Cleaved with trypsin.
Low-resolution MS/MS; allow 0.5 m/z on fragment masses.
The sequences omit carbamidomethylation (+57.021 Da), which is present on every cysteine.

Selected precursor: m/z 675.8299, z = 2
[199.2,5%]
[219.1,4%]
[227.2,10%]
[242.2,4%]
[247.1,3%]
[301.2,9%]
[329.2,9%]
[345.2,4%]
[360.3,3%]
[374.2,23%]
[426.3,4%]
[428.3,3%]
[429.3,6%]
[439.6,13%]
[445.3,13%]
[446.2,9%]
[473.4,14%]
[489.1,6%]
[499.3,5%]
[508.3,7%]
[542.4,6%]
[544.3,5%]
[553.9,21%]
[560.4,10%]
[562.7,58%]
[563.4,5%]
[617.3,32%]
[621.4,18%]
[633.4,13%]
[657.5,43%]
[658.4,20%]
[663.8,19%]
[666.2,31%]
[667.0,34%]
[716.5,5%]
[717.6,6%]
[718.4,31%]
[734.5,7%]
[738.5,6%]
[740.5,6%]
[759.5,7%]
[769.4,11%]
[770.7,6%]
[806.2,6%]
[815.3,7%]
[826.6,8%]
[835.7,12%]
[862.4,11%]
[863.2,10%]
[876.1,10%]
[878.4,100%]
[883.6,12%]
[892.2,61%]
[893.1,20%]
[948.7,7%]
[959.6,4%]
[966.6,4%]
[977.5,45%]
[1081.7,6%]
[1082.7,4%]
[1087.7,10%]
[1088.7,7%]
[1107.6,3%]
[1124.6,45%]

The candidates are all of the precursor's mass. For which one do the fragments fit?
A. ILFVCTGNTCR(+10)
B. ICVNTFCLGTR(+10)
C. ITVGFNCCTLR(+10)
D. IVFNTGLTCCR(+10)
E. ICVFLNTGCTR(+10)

A fits best. b and y ions with a match: 16 for A, 0 for B, 1 for C, 3 for D and 3 for E.

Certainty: 0.99
Identified fragments: a2 = 199.2, b2 = 227.2, y2 = 345.2, b3 = 374.2, y3-H2O = 428.3, y3-NH3 = 429.3, a4 = 445.3, y3 = 446.2, b4 = 473.4, y9-H2O++ = 553.9, y4 = 560.4, y9++ = 562.7, y5 = 617.3, b5 = 633.4, prec-H2O++ = 667.0, b6-H2O = 716.5, y6 = 718.4, b6 = 734.5, y7 = 878.4, y8-H2O = 959.6, y8 = 977.5, y9 = 1124.6